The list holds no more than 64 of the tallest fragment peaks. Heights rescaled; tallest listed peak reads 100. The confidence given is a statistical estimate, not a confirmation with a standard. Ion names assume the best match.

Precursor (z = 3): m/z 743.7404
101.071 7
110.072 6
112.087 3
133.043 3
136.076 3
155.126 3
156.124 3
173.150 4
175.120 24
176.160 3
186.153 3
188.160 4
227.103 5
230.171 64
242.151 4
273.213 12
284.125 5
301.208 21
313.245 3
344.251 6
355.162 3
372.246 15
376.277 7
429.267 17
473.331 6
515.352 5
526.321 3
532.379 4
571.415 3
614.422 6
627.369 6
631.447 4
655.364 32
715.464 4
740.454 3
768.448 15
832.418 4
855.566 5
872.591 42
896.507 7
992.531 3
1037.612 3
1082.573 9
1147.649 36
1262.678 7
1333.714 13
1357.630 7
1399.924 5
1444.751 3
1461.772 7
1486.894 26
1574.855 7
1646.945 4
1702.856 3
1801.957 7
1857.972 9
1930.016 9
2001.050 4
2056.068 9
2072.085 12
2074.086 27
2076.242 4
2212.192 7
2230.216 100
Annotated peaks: y1 (175.120) | y2 (532.379) | y3 (631.447) | y5 (872.591) | y7 (1147.649) | y8 (1262.678) | y9 (1333.714) | y10 (1461.772) | y11 (1574.855) | y14 (1857.972) | b1 (301.208) | b2 (372.246) | b3 (429.267) | b4 (526.321) | b5 (655.364) | b6 (768.448) | b7 (896.507) | b9 (1082.573) | b11 (1357.630) | y2-17 (515.352) | y3-17 (614.422) | y5-17 (855.566) | y10-17 (1444.751) | a1 (273.213) | a2 (344.251) | a5 (627.369) | a6 (740.454) | internal PE (227.103) | internal LQ (242.151) | internal GPE (284.125) | internal AGPE (355.162) | imm Q (101.071) | imm R-17 (112.087) | imm C(cam) (133.043) | whole tag (230.171)
Proposed peptide: [TMT6plex]-AAGPELQADC[Carbamidomethyl]DQIVK[TMT6plex]R, very strong, 99%
Calculated monoisotopic mass: 2228.1989 Da
Error: +0.2 ppm
Share of listed intensity explained: 60%
Backbone bonds with an ion: 13 of 15
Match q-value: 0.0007
Protein match: Protein mono-ADP-ribosyltransferase PARP14 (PARP14, Q460N5)
Position in protein: 840-855
Taxon: Homo sapiens
Neutral mass: 2228.199 Da
Order taken from the database: C10-D11, Q12-I13

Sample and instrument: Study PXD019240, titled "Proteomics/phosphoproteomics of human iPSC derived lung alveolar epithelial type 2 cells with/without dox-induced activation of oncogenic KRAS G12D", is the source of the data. Species sampled: Homo sapiens. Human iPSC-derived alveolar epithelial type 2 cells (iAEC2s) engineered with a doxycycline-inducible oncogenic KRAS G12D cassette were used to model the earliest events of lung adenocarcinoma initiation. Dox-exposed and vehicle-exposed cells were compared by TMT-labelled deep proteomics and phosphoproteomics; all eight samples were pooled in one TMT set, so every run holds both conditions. Experimental condition: strain: iPSC line with NKX2-1 GFP and SFTPC tdTomato reporters; material: iPSC-derived alveolar epithelial type 2 cells; genotype: doxycycline-inducible KRAS G12D in AAVS1; extract: whole proteome; tmt mix: doxycycline vs vehicle. Cleaved with trypsin. Note that the instrument was Q Exactive HF-X. These are deconvoluted peaks, so an ion of higher charge, the precursor included, can appear at its 1+ m/z.